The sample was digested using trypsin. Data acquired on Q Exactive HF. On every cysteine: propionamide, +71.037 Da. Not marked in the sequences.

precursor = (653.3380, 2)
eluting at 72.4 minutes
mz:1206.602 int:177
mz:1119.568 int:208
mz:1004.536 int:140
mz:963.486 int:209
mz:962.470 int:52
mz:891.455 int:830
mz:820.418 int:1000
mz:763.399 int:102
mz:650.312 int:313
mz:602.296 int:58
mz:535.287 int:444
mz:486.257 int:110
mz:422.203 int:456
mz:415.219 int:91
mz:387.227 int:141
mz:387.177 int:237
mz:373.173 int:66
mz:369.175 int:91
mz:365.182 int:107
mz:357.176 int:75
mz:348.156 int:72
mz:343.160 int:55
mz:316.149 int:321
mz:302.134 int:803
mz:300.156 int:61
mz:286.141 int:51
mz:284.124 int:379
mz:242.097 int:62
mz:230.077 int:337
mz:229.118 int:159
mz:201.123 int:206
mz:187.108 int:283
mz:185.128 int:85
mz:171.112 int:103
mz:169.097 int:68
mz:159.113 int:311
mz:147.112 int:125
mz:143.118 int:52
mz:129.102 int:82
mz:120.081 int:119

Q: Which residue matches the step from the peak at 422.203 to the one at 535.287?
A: Measured gap 113.084 versus residue mass 113.084: a match to leucine or isoleucine (L/I).

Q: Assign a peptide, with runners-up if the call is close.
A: VSDLAGLDIGW(+31.99)K, probability 90%

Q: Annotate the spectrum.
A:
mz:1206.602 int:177 y11
mz:1119.568 int:208 y10
mz:1004.536 int:140 y9
mz:963.486 int:209 unknown
mz:962.470 int:52 unknown
mz:891.455 int:830 y8
mz:820.418 int:1000 y7
mz:763.399 int:102 y6
mz:650.312 int:313 y5
mz:602.296 int:58 unknown
mz:535.287 int:444 y4
mz:486.257 int:110 b5
mz:422.203 int:456 y3
mz:415.219 int:91 b4
mz:387.227 int:141 a4
mz:387.177 int:237 unknown
mz:373.173 int:66 unknown
mz:369.175 int:91 unknown
mz:365.182 int:107 y2
mz:357.176 int:75 internal DLAG
mz:348.156 int:72 y2-NH3
mz:343.160 int:55 unknown
mz:316.149 int:321 internal SDL
mz:302.134 int:803 b3
mz:300.156 int:61 internal DLA
mz:286.141 int:51 internal GLD
mz:284.124 int:379 b3-H2O
mz:242.097 int:62 unknown
mz:230.077 int:337 unknown
mz:229.118 int:159 internal DL
mz:201.123 int:206 internal DL-CO
mz:187.108 int:283 b2
mz:185.128 int:85 internal LA
mz:171.112 int:103 internal GL
mz:169.097 int:68 b2-H2O
mz:159.113 int:311 a2
mz:147.112 int:125 y1
mz:143.118 int:52 internal GL-CO
mz:129.102 int:82 y1-H2O
mz:120.081 int:119 unknown